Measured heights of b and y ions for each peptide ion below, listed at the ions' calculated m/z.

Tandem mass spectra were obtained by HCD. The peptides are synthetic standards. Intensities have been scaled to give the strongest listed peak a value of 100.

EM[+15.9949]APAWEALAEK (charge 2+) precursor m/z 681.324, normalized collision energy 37
277.085   100 <b2> / 846.436   77 <y7> / 531.314   74 <y5> / 1014.525   74 <y9> / 347.193   66 <y3> /
917.473   57 <y8> / 460.277   54 <y4> / 660.356   51 <y6> / 147.113   37 <y1> / 276.155   34 <y2> /
507.766   31 <y9²⁺> / 1085.563   26 <y10> / 348.122   20 <b3>

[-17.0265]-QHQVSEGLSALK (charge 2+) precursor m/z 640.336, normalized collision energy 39
377.157   100 <b3> / 249.098   90 <b2> / 147.113   34 <y1> / 476.225   29 <b4> / 260.197   22 <y2> /
418.266   18 <y4> / 749.321   17 <b7> / 804.446   15 <y8> / 331.234   12 <y3> / 588.372   9 <y6> /
563.257   7 <b5> / 903.515   7 <y9> / 862.405   5 <b8> / 692.300   4 <b6> / 717.414   3 <y7> /
475.222   2 <b9²⁺> / 531.350   2 <y5> / 949.437   2 <b9> / 1031.573   2 <y10>

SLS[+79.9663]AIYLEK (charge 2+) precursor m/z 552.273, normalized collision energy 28
903.422   100 <y7> / 552.303   84 <y4> / 201.123   61 <b2> / 665.387   36 <y5> / 736.424   27 <y6> /
389.239   21 <y3> / 147.113   18 <y1> / 276.155   17 <y2> / 368.122   8 <b3> / 508.757   7 <y8²⁺> /
439.159   4 <b4> / 333.197   3 <y5²⁺>

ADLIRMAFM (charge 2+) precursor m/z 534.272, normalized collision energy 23
918.487   100 <b8> / 771.418   98 <b7> / 150.058   84 <y1> / 297.127   83 <y2> / 655.305   42 <y5> /
768.390   40 <y6> / 459.747   30 <b8²⁺> / 881.474   28 <y7> / 441.240   26 <y7²⁺> / 300.155   25 <b3> /
187.071   17 <b2> / 386.213   15 <b7²⁺> / 569.341   13 <b5> / 700.381   12 <b6> / 413.239   7 <b4> /
996.501   6 <y8> / 499.204   5 <y4> / 368.164   3 <y3> / 350.694   2 <b6²⁺> / 498.754   1 <y8²⁺>

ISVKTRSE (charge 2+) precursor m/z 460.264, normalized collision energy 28
403.722   100 <y7²⁺> / 360.206   42 <y6²⁺> / 620.336   40 <y5> / 492.241   30 <y4> / 719.405   24 <y6> /
201.123   17 <b2> / 806.437   17 <y7> / 310.672   9 <y5²⁺> / 148.060   8 <y1> / 386.737   4 <b7²⁺> /
391.194   4 <y3> / 235.092   2 <y2> / 343.221   2 <b6²⁺>

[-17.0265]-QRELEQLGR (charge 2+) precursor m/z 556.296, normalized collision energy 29
473.283   100 <y4> / 268.140   93 <b2> / 175.119   74 <y1> / 232.140   67 <y2> / 639.310   51 <b5> /
602.326   50 <y5> / 345.224   48 <y3> / 844.452   39 <y7> / 715.410   29 <y6> / 767.368   27 <b6> /
937.474   27 <b8> / 880.452   22 <b7> / 397.183   16 <b3> / 510.267   15 <b4> / 384.188   10 <b6²⁺> /
358.208   5 <y6²⁺> / 320.158   4 <b5²⁺> / 440.730   3 <b7²⁺> / 469.241   2 <b8²⁺>

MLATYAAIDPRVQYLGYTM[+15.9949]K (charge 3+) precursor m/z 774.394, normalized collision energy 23
686.358   100 <y11²⁺> / 1039.025   54 <y18²⁺> / 871.451   44 <y15²⁺> / 952.982   33 <y16²⁺> / 1003.506   28 <y17²⁺> /
245.132   26 <b2> / 835.932   24 <y14²⁺> / 800.414   15 <y13²⁺> / 316.169   13 <b3> / 417.217   9 <b4> /
651.317   6 <b6> / 722.354   6 <b7> / 743.872   6 <y12²⁺> / 950.465   6 <b9> / 1095.567   6 <y19²⁺> /
580.280   2 <b5> / 1371.709   2 <y11>

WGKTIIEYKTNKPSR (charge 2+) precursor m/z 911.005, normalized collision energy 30
1235.674   100 <y10> / 1122.590   96 <y9> / 993.548   75 <y8> / 1449.806   52 <y12> / 1348.758   47 <y11> /
789.454   45 <y13²⁺> / 817.965   45 <y14²⁺> / 473.251   42 <b4> / 586.335   41 <b5> / 702.389   40 <y6> /
830.484   40 <y7> / 359.204   38 <y3> / 372.203   28 <b3> / 699.419   24 <b6> / 725.407   17 <y12²⁺> /
828.461   17 <b7> / 487.299   16 <y4> / 601.342   13 <y5> / 175.119   11 <y1> / 618.341   10 <y10²⁺> /
1462.805   10 <b12> / 991.525   9 <b8> / 674.883   8 <y11²⁺> / 1119.620   8 <b9> / 244.108   4 <b2> /
1334.710   4 <b11>